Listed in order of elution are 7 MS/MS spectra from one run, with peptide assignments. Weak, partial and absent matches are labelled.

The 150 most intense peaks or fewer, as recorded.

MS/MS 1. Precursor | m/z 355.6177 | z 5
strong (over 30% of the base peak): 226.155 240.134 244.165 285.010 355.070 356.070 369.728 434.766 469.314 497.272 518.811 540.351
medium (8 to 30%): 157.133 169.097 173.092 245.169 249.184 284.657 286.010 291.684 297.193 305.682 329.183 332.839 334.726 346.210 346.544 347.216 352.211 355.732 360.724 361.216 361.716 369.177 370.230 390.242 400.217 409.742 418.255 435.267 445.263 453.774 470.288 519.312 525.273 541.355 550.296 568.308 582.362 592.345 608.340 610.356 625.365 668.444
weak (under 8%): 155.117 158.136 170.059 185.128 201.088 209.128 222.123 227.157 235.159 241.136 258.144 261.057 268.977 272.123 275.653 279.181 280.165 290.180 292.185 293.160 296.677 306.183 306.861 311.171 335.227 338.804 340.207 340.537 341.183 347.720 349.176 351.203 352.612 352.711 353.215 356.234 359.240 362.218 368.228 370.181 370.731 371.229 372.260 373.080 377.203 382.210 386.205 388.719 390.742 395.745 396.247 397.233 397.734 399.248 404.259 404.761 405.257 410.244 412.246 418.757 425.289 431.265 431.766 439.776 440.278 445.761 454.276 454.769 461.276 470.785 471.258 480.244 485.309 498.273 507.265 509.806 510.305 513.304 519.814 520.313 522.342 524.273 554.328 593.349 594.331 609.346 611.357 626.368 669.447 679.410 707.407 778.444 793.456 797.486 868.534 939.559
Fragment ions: none made
Matches: unknown

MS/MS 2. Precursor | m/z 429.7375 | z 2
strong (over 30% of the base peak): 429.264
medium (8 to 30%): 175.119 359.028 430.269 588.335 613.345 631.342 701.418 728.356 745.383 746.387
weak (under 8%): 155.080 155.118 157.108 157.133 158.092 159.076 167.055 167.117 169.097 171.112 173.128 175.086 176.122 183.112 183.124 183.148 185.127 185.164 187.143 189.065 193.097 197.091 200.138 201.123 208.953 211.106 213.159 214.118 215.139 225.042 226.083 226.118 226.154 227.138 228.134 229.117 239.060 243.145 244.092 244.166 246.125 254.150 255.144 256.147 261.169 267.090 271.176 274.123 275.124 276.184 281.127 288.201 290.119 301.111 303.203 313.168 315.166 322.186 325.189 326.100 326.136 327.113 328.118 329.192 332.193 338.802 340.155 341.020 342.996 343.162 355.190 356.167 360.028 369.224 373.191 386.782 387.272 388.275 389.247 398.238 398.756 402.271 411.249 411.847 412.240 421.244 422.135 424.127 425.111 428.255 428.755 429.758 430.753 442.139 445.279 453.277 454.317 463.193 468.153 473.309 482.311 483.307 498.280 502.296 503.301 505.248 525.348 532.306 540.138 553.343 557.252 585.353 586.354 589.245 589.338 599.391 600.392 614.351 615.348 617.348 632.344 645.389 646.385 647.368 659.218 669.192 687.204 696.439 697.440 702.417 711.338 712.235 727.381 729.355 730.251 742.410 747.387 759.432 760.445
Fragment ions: none made
Matches: unknown

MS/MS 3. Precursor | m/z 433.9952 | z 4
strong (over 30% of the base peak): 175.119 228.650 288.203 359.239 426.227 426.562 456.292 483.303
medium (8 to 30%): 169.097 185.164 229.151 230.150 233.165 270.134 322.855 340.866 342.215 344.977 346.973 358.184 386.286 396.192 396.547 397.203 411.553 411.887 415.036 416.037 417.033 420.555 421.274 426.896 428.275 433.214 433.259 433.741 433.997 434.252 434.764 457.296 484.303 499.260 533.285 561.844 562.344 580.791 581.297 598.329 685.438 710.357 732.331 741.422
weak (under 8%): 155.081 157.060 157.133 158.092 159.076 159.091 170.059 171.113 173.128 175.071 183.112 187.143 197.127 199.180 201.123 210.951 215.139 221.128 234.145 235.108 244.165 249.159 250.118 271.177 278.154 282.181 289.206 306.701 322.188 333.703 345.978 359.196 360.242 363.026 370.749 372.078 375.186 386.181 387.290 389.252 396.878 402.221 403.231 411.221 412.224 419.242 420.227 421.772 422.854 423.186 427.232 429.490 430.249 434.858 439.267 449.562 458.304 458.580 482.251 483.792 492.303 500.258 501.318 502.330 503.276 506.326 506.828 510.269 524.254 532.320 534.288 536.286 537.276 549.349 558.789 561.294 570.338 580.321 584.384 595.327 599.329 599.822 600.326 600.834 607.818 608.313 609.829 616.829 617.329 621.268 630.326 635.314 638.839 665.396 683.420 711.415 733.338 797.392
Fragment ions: none made
Matches: unidentified

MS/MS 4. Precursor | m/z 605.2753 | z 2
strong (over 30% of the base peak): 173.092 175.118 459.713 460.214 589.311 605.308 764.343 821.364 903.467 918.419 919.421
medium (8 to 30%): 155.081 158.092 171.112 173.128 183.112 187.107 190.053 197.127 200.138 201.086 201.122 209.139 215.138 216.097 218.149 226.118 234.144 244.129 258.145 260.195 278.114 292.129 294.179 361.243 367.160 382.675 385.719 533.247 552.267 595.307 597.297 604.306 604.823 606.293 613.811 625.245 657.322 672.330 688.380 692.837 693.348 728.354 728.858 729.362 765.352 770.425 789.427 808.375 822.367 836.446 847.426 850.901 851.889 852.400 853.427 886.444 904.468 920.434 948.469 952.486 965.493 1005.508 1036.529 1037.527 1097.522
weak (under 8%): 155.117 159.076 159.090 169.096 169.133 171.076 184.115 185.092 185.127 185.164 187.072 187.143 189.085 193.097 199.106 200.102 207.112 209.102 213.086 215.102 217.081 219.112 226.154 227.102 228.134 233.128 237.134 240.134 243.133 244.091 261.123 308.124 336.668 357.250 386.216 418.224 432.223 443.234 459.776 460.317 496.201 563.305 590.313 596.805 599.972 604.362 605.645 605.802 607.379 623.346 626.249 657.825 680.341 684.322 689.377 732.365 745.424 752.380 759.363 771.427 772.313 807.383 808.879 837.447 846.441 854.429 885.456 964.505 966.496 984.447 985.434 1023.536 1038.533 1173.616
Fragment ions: b3 = 292.129, y2 = 294.179, int PGPD = 367.160, y6(2+) = 382.675, y8(2+) = 459.713, y8(2+) iso1 = 460.214, int PGPDE = 496.201, y9(2+) = 533.247, y4 = 552.267, int PGPDEE = 625.245, int PGPDEE iso1 = 626.249, y6 = 764.343, y6 iso1 = 765.352, y7 = 821.364, y7 iso1 = 822.367, y8 = 918.419, y8 iso1 = 919.421
Matches:
1) SGFPGPDEEFK, 0.80

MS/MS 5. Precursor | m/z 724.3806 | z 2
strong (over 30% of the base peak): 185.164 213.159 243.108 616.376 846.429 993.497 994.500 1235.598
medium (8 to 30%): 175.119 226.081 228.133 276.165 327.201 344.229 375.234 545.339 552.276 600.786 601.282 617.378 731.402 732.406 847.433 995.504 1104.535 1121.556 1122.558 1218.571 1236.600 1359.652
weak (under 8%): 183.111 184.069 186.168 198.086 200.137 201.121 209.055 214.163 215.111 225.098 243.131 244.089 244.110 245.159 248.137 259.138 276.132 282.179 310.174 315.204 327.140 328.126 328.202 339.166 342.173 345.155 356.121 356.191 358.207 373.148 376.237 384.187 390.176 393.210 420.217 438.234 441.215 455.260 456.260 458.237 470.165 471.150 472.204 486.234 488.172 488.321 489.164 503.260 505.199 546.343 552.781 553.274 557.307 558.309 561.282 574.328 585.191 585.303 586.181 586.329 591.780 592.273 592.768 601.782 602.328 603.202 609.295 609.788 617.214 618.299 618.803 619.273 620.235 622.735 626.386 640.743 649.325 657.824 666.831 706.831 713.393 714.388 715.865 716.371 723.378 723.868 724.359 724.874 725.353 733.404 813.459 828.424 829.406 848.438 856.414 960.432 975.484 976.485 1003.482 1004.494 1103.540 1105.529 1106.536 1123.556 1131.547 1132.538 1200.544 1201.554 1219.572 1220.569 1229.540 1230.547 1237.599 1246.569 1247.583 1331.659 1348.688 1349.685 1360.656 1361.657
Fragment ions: int IS-H2O = 183.111, a2 = 185.164, a2 iso1 = 186.168, int LN-CO = 200.137, int IS = 201.121, b2 = 213.159, b2 iso1 = 214.163, int NQ-CO = 215.111, int HS = 225.098, int LN = 228.133, int NQ = 243.108, int NQ iso1 = 244.110, b3-NH3 = 310.174, b3 = 327.201, b3 iso1 = 328.202, int LNQ = 356.191, b4-NH3 = 438.234, b4 = 455.260, b4 iso1 = 456.260, y4 = 458.237, y10-H2O(2+) = 552.276, y10-H2O(2+) iso1 = 552.781, y10(2+) = 561.282, y11-H2O(2+) = 609.295, y11-NH3(2+) = 609.788, y11(2+) = 618.299, y11(2+) iso1 = 618.803, prec-NH3(2+) = 715.865, prec-NH3(2+) iso1 = 716.371, y9-H2O = 975.484, y9-H2O iso1 = 976.485, y9 = 993.497, y9 iso1 = 994.500, y9 iso2 = 995.504, y10-H2O = 1103.540, y10-NH3 = 1104.535, y10-NH3 iso1 = 1105.529, y10-NH3 iso2 = 1106.536, y10 = 1121.556, y10 iso1 = 1122.558, y10 iso2 = 1123.556, y11-NH3 = 1218.571, y11-NH3 iso1 = 1219.572, y11-NH3 iso2 = 1220.569, y11 = 1235.598, y11 iso1 = 1236.600, y11 iso2 = 1237.599, y12-NH3 = 1331.659, y12 = 1348.688, y12 iso1 = 1349.685
Matches:
1) VLNQISFSTHSSK, 0.80

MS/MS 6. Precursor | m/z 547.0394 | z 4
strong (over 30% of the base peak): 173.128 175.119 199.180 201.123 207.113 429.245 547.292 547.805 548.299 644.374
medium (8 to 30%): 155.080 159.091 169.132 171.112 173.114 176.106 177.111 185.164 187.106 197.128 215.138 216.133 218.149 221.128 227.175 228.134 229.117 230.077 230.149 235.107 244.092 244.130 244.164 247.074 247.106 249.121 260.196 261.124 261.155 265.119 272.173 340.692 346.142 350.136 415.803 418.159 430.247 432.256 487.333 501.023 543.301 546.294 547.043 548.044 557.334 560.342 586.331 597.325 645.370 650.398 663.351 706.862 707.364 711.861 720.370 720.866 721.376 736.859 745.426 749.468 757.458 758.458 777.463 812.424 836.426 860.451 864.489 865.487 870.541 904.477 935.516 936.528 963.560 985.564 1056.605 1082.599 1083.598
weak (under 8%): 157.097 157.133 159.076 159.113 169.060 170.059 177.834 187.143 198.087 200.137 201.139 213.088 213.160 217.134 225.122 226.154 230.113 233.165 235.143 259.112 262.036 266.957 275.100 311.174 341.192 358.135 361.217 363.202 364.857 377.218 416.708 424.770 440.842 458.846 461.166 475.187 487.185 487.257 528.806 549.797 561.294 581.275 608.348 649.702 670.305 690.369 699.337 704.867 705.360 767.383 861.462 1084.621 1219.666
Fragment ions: none made
Matches: unassigned

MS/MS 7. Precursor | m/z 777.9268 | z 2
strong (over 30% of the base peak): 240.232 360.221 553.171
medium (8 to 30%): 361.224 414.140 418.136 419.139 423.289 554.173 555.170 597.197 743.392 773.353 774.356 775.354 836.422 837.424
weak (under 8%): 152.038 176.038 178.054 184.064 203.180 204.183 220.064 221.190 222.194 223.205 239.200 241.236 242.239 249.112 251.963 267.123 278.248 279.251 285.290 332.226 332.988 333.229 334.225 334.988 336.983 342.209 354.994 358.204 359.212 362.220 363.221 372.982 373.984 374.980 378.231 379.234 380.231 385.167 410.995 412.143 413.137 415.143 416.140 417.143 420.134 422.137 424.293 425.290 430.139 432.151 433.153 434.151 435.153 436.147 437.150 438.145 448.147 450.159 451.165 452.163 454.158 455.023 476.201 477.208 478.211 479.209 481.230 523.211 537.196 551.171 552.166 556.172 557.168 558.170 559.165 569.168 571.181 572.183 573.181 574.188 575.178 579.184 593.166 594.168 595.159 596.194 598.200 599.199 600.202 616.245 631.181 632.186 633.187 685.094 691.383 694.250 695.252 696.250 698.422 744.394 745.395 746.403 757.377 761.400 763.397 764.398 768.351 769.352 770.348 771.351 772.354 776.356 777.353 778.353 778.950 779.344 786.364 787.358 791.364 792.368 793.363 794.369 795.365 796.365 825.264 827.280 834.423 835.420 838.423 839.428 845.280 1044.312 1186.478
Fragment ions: none made
Matches: not identified

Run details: The analysed material came from Nicotiana benthamiana. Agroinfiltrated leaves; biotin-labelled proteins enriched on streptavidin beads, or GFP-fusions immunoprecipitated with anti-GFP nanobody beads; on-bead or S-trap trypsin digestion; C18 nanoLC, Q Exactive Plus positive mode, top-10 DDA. The sample: material: leaf; treatment: AZD-8055 (TOR inhibitor); dose: 10 µM. Cleaved with trypsin. Peptide fragmentation: HCD.